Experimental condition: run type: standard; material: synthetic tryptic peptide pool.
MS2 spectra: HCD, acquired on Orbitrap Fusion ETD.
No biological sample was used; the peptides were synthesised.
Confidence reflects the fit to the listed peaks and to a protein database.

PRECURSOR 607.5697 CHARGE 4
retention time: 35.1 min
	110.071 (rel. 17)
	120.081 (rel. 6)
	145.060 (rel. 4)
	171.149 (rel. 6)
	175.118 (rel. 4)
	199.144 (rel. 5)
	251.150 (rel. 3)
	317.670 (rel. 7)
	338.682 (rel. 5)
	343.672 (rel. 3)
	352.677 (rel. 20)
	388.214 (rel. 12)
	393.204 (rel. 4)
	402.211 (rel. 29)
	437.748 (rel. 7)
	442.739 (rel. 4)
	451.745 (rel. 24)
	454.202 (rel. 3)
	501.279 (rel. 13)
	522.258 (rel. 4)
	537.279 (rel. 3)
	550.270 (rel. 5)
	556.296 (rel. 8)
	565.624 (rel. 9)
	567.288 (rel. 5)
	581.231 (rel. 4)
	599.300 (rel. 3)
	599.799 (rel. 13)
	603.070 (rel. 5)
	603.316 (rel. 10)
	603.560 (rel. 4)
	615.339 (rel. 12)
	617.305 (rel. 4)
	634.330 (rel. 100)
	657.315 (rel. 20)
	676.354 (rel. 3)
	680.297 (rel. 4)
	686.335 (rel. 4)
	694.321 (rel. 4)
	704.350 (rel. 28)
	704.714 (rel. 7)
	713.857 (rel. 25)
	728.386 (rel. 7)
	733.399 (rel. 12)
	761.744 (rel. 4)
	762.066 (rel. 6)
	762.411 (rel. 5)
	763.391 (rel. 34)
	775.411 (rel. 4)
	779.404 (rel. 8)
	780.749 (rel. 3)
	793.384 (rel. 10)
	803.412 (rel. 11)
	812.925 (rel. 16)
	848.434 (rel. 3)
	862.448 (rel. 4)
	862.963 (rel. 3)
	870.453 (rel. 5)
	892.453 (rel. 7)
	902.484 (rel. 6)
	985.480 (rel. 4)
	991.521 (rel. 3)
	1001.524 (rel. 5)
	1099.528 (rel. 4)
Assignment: SGTAHIHVVVLDVNDHVPQFSR [99%]
Formula: C107H167N33O32 | Theoretical neutral mass: 2426.2455 Da | Explained intensity: 87% | Cleavages seen: 17 of 21 | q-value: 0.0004 | Precursor neutral mass: 2426.250 Da | Residues the ladder does not order: T3-H5, Q19-S21
Explained peaks:
| m/z | ion |
|---|---|
| 110.071 | immonium H |
| 120.081 | immonium F |
| 145.060 | b2 |
| 171.149 | int VV-CO |
| 175.118 | y1 |
| 199.144 | int VV |
| 251.150 | int HI |
| 317.670 | y5(2+) |
| 343.672 | b7-H2O(2+) |
| 352.677 | b7(2+) |
| 388.214 | int HIH |
| 393.204 | b8-H2O(2+) |
| 402.211 | b8(2+) |
| 442.739 | b9-H2O(2+) |
| 451.745 | b9(2+) |
| 454.202 | b5 |
| 501.279 | b10(2+) |
| 537.279 | y4 |
| 550.270 | y9(2+) |
| 565.624 | b16(3+) |
| 567.288 | b6 |
| 599.799 | y10(2+) |
| 603.070 | p-H2O(4+) |
| 603.316 | p-NH3(4+) |
| 603.560 | p-NH3(4+) M+1 |
| 615.339 | b12(2+) |
| 617.305 | y5-NH3 |
| 634.330 | y5 |
| 657.315 | y11(2+) |
| 676.354 | a7 |
| 686.335 | b7-H2O |
| 704.350 | b7 |
| 713.857 | y12(2+) |
| 733.399 | y6 |
| 761.744 | y20(3+) |
| 762.066 | y20(3+) M+1 |
| 762.411 | y20(3+) M+2 |
| 763.391 | y13(2+) |
| 775.411 | a8 |
| 779.404 | b15(2+) |
| 780.749 | y21(3+) |
| 803.412 | b8 |
| 812.925 | y14(2+) |
| 862.448 | y15(2+) |
| 862.963 | y15(2+) M+1 |
| 870.453 | y7 |
| 902.484 | b9 |
| 985.480 | y8 |
| 1099.528 | y9 |